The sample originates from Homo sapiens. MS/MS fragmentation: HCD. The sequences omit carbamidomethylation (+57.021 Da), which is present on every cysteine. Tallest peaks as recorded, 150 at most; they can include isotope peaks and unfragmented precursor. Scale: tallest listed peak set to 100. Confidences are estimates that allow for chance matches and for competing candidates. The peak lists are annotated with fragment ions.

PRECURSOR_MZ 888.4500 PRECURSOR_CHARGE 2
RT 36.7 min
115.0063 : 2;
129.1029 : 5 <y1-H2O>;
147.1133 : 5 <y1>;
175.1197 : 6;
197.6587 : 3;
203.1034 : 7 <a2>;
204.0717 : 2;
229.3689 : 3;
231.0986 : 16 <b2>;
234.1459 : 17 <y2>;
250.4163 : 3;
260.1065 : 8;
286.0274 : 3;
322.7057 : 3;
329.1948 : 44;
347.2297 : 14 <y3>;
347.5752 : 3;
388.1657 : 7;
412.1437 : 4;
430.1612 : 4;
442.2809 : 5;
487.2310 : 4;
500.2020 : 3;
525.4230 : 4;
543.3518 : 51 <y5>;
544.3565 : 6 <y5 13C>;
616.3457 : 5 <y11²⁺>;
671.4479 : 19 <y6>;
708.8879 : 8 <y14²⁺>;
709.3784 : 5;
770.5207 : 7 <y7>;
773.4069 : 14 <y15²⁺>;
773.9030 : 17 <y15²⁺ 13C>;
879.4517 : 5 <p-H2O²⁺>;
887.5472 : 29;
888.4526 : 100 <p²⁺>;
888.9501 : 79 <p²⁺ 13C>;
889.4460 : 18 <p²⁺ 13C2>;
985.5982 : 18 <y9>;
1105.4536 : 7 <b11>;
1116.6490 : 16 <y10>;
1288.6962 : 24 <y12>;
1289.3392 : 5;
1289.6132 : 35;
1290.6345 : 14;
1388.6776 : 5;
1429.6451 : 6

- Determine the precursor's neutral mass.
  Take the m/z, subtract 1.00728, multiply what remains by 2, and you get 1774.885 Da.

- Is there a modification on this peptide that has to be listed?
  No, nothing to report.

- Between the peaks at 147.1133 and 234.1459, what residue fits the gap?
  The spacing comes out at 87.0326. That corresponds to serine (S), residue mass 87.0320.

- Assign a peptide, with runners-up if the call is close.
  TEEGAGDMSQVKPVLSK - 99%